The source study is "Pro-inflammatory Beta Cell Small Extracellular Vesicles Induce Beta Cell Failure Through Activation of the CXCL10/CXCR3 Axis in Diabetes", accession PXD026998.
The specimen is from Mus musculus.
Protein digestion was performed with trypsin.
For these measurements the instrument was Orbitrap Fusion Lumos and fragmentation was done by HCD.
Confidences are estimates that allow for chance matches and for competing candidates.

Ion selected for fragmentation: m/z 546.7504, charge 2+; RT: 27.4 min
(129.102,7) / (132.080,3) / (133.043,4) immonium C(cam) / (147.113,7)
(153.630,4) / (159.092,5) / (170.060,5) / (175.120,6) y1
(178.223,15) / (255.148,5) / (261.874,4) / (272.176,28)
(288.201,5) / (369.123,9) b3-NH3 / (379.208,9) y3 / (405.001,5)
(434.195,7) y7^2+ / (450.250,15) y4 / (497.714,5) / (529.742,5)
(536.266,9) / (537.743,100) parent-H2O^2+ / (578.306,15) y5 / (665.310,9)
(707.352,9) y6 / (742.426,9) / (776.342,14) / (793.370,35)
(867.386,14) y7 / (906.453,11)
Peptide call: QPC[Carbamidomethyl]EQAGFR
Match confidence: 99%
PTMs: carbamidomethylation on C3
Molecular formula: C45H69N15O15S
Monoisotopic mass: 1091.4818 Da
Error: +4.0 ppm
Cleavages seen: 6 of 8
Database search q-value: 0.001
From protein: Ectonucleoside triphosphate diphosphohydrolase 3 (Entpd3, Q8BFW6)
Location: 8-16
Species: Mus musculus
Observed mass: 1091.486 Da